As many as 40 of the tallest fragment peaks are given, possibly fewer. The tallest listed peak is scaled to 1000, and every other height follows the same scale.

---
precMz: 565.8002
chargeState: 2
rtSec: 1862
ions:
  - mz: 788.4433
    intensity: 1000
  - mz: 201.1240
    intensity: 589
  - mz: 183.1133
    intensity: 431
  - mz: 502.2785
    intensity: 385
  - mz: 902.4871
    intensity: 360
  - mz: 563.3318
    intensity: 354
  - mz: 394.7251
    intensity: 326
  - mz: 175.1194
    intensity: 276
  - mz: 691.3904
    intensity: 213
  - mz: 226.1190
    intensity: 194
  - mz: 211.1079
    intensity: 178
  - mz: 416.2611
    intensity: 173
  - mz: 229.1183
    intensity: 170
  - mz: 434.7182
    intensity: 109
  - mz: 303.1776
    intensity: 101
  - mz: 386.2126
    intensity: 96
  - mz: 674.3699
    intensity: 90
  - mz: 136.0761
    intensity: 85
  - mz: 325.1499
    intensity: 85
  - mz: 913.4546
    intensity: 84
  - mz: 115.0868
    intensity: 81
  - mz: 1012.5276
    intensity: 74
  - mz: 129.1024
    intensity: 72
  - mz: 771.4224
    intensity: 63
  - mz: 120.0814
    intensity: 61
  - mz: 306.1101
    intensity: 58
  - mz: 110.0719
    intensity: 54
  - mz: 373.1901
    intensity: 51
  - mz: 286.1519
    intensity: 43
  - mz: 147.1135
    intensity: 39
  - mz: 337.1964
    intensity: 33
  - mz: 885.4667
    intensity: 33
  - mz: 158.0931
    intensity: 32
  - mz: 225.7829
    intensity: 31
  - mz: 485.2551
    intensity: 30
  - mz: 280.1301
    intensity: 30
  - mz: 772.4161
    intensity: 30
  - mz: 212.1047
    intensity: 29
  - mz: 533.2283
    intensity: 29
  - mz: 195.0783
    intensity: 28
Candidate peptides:
1) EVNPQFLQR (99%)
Modified residues: none
Precursor error: -1.9 ppm
Matched intensity: 73%
Backbone bonds with an ion: 7 of 8
Measured neutral mass: 1129.586 Da
Stretches of unproven order: E1-V2
Peak labels:
immonium F	120.08
y1-NH3	158.09
y1	175.12
a2	201.12
b2-H2O	211.11
internal NP	212.10
internal PQ	226.12
b2	229.12
y2-NH3	286.15
y2	303.18
b3-H2O	325.15
internal PQF	373.19
y6-NH3^2+	386.21
y6^2+	394.73
y3	416.26
y4	563.33
y5-NH3	674.37
y5	691.39
y6-NH3	771.42
y6	788.44
y7-NH3	885.47
y7	902.49

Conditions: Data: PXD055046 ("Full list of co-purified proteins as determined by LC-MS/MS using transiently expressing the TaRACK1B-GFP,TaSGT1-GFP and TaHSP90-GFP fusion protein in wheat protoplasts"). The sample material stems from Triticum aestivum. Sample details: material: protoplasts; genotype: transient expression of TaSGT1-GFP; treatment: bait TaSGT1-GFP; time: 16 h after transfection; extract: immunoprecipitation eluate. Cleavage enzyme: trypsin. Spectra were acquired by HCD fragmentation.